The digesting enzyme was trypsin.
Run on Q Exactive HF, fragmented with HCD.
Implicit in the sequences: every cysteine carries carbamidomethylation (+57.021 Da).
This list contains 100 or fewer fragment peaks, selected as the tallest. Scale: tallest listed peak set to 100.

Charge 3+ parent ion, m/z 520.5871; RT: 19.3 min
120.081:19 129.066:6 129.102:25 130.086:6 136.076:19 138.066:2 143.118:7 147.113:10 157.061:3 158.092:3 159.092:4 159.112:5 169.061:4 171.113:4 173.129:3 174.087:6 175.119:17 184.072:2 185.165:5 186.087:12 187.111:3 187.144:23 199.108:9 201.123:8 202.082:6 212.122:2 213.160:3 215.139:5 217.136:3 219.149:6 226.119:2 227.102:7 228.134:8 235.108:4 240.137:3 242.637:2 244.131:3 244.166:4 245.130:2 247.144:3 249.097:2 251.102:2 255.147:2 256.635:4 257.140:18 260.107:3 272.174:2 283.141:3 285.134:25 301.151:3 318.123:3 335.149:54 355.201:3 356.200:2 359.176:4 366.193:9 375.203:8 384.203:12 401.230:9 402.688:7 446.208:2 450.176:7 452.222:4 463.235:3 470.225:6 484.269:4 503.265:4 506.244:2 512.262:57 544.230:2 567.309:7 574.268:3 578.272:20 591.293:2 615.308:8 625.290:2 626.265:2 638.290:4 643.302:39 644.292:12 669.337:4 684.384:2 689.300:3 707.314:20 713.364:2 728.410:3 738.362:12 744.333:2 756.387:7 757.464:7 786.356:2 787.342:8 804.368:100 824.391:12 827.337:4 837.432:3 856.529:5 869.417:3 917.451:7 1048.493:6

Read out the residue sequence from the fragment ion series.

Precursor m/z 520.5871, charge 3+, neutral mass 1558.739 Da.

y ions read from the C-terminal end; the starting point is water plus a proton (19.018):
y1 175.119: +156.101 = R
y2 335.149: +160.030 = C(+57.02)
y3 450.176: +115.027 = D
y4 578.272: +128.096 = K
y5 707.314: +129.042 = E
y6 804.368: +97.054 = P
y7 917.451: +113.083 = L/I
y8 1048.493: +131.042 = M
Last y ion to MH+: 511.25 = a gap that this step does not resolve

Reading the b ions from the N-terminus, with a proton (1.007) as the start:
b2 285.134: +284.127 = a gap, perhaps F + H
b3 384.203: +99.069 = V
b4 512.262: +128.059 = Q
b5 643.302: +131.040 = M
b6 756.387: +113.085 = L/I

Putting the steps together: [gap 284.127]VQMLPEKDCR. This is not a full sequence. Any L could be I.

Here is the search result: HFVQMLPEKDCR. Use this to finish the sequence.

284.127 Da is HF, whose residues add up to 284.127.
Peptide mass: 1558.738 Da (calculated).

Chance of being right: 99%
Marked peaks: Imm-F (120.081) | y1-NH3 (158.092) | y1 (175.119) | internal-PE-CO (199.108) | internal-ML-CO (217.136) | internal-FV-CO (219.149) | internal-PE (227.102) | internal-VQ (228.134) | internal-KD (244.131) | internal-ML (245.130) | internal-FV (247.144) | b4 2+ (256.635) | a2 (257.140) | internal-QM (260.107) | b2 (285.134) | y2-NH3 (318.123) | y2 (335.149) | internal-VQM (359.176) | b3-H2O (366.193) | internal-FVQ (375.203) | b3 (384.203) | y6 2+ (402.688) | y3 (450.176) | internal-PEKD (470.225) | a4 (484.269) | internal-FVQM (506.244) | b4 (512.262) | y4 (578.272) | a5 (615.308) | b5-H2O (625.290) | b5 (643.302) | y5-H2O (689.300) | y5 (707.314) | b6 (756.387) | y6-H2O (786.356) | y6-NH3 (787.342) | y6 (804.368) | y7 (917.451) | y8 (1048.493)
Looks chimeric with: NSVFQQGMK/2 at m/z 519.76, with y1 (147.113) | b2 (202.082) | b3 (301.151) | y4 (463.235) | y5 (591.293) | y6 (738.362) | y7 (837.432)